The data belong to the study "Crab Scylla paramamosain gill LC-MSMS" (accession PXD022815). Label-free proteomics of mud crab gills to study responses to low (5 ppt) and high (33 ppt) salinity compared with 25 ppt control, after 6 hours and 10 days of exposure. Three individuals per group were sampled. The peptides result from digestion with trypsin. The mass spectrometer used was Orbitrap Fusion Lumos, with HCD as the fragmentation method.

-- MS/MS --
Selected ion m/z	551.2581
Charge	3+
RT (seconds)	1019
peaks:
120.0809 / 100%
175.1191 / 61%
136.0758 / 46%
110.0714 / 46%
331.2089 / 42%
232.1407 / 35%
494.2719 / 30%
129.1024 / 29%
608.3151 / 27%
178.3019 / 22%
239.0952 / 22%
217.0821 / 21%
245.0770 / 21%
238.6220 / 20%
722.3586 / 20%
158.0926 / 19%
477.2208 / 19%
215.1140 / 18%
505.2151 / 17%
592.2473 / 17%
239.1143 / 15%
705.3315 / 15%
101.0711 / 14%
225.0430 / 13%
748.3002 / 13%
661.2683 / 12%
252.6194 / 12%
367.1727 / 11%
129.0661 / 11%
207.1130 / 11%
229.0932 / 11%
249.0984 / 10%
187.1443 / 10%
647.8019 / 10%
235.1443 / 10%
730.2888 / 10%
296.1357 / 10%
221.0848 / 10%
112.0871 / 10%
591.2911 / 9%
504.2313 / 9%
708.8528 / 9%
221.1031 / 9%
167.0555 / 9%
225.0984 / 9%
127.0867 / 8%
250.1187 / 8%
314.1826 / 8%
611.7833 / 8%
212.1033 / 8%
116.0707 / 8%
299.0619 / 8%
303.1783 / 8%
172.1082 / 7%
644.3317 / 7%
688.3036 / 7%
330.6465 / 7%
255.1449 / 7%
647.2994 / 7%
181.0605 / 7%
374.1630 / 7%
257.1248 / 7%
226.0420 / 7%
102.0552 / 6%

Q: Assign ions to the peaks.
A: 175.1191 (y_1) | 232.1407 (y_2) | 331.2089 (y_3) | 494.2719 (y_4) | 608.3151 (y_5) | 722.3586 (y_6) | 257.1248 (b_2) | 158.0926 (y_1-NH3) | 215.1140 (y_2-NH3) | 314.1826 (y_3-NH3) | 591.2911 (y_5-NH3) | 705.3315 (y_6-NH3) | 239.1143 (b_2-H2O) | 367.1727 (b_3-H2O) | 504.2313 (b_4-H2O) | 505.2151 (b_4-NH3) | 252.6194 (b_4-H2O²⁺) | 592.2473 (b_5-NH3) | 296.1357 (b_5-H2O²⁺) | 101.0711 (a_1) | 225.0984 (internal-HS) | 229.0932 (internal-NN) | 110.0714 (Imm-H) | 112.0871 (Imm-R-NH3) | 120.0809 (Imm-F) | 136.0758 (Imm-Y)

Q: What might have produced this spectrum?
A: QQQHSSSFNNYVGR (99%)

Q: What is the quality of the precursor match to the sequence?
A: The calculated m/z comes out at 551.2572, for an error of +1.6 ppm.

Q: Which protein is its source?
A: Clotting protein (A0A3G1VUM8), residues 1109 to 1122 (shared; other genes: 1).

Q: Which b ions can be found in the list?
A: b2.